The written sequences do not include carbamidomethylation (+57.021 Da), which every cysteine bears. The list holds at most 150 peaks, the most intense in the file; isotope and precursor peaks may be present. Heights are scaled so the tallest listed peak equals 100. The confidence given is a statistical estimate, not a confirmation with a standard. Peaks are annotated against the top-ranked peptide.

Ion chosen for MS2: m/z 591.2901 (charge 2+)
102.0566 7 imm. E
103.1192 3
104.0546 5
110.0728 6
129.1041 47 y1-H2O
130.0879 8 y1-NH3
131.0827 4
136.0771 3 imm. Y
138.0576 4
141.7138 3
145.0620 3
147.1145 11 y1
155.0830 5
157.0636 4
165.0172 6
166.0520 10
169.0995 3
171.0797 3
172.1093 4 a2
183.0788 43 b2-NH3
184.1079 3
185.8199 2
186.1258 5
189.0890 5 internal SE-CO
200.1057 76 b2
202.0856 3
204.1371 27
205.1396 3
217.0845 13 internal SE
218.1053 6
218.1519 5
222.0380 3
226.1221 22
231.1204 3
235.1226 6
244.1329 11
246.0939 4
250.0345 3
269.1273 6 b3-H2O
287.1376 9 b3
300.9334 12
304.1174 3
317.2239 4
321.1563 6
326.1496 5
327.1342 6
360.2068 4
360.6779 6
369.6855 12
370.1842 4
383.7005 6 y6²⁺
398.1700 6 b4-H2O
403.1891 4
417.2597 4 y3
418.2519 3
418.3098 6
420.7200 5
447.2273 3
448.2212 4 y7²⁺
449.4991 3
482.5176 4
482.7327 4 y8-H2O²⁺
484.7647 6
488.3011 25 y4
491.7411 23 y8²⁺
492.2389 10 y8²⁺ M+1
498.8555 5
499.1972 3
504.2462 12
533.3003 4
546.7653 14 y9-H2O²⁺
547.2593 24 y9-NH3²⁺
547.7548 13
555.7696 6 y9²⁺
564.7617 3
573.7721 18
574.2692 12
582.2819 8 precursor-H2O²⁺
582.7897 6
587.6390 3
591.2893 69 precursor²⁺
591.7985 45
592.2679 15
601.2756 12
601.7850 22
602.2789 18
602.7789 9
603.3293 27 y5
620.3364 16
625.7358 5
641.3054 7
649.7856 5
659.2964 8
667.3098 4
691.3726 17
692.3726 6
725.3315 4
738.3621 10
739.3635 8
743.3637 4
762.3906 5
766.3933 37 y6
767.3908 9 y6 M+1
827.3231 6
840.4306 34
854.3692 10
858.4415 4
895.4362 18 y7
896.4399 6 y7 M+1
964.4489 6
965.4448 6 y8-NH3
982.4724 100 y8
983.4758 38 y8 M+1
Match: AQSEYDANRK
Probability: 99%
Modifications: none
Formula: C48H76N16O19
Precursor mass error: +15.5 ppm
Matched intensity: 52%
Bond coverage: 8 of 9

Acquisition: Experimental condition: material: bacterial cells; medium: meat simulation medium; time: exponential growth phase. The protein sample was treated with trypsin for digestion. Instrument: Q Exactive HF-X; fragmentation: HCD.